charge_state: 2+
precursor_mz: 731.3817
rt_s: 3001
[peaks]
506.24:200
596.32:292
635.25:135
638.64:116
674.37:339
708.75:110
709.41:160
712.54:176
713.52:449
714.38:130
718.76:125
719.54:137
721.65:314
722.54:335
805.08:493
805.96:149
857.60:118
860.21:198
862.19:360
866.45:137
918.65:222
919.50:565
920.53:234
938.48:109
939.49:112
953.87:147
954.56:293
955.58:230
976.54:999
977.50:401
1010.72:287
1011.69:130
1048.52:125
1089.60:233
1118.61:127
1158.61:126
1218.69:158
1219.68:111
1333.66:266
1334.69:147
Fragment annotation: 596.32 (y4), 709.41 (y5), 722.54 (precursor-H2O^2), 866.45 (b8), 919.50 (y7), 920.53 (y7 iso1), 976.54 (y8), 977.50 (y8 iso1), 1089.60 (y9), 1158.61 (b10), 1218.69 (y10), 1219.68 (y10 iso1), 1333.66 (y11), 1334.69 (y11 iso1)
Peptide: KDEIGPLIYEER, firm
Modified residues: none
Chemical formula: C65H104N16O22
Monoisotopic mass: 1460.7511 Da
Mass error: -1.5 ppm
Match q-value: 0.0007
Source protein: SseB protein N-terminal domain-containing protein (SAMN02745229_03530, A0A1M6DHJ7)
Location: 73-84
Organism: Butyrivibrio fibrisolvens
Residues the ladder does not order: P6-L7, Y9-E10, E11-R12

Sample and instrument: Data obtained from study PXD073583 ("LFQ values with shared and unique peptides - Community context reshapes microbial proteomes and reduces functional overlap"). Protease for the digest: trypsin. Method used for fragmentation: CID. The fragment scans are low resolution (about ±0.5 m/z).